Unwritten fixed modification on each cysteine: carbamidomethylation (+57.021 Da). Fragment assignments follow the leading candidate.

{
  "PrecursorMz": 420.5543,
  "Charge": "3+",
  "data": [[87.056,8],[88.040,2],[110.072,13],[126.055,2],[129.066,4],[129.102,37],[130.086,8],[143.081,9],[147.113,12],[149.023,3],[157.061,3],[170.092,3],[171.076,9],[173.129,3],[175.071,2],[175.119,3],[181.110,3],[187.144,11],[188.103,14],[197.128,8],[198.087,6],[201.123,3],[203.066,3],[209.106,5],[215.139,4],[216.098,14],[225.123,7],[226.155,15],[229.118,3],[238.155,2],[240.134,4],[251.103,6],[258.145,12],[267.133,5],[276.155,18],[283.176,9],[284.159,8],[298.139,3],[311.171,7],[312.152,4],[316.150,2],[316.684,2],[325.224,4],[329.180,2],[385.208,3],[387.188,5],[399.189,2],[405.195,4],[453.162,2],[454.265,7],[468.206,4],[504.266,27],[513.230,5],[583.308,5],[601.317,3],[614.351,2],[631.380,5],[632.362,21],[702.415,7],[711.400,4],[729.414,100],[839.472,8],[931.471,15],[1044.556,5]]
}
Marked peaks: 147.113 (y1), 276.155 (y2), 405.195 (y3), 504.266 (y4), 632.362 (y5), 316.684 (y5²⁺), 729.414 (y6), 931.471 (y8), 1044.556 (y9), 216.098 (b2), 329.180 (b3), 129.102 (y1-H2O), 130.086 (y1-NH3), 258.145 (y2-H2O), 387.188 (y3-H2O), 614.351 (y5-H2O), 711.400 (y6-H2O), 198.087 (b2-H2O), 311.171 (b3-H2O), 312.152 (b3-NH3), 399.189 (b4-NH3), 513.230 (b5-H2O), 87.056 (a1), 188.103 (a2), 173.129 (internal LS-CO), 175.071 (internal SD-CO), 187.144 (internal TL-CO), 197.128 (internal TL-H2O), 201.123 (internal LS), 203.066 (internal SD), 215.139 (internal TL), 226.155 (internal PK), 229.118 (internal VE), 298.139 (internal LSD-H2O), 316.150 (internal LSD), 325.224 (internal PKV), 454.265 (internal PKVE), 583.308 (internal PKVEE), 88.040 (imm D)
Peptide candidates: {"NTLSDPKVEEK": "firm"}
PTMs: none | Intensity explained: 76% | Bonds covered: 8 of 10 | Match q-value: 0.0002 | Species: Verticillium dahliae | Neutral mass: 1258.641 Da | Order not shown by the fragments: N1-T2, S4-D5

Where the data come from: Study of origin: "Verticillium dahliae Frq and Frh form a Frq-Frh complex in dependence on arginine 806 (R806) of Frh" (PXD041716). Organism of origin: Verticillium dahliae JR2. Experimental condition: strain: JR2; material: mycelium; medium: simulated xylem medium; time: 2 days; extract: GFP pull-down eluate. Proteins were digested with trypsin. Instrument for these spectra: Q Exactive HF. Peaks come from MaxQuant's processed lists, in which most multiply charged fragments are given as 1+.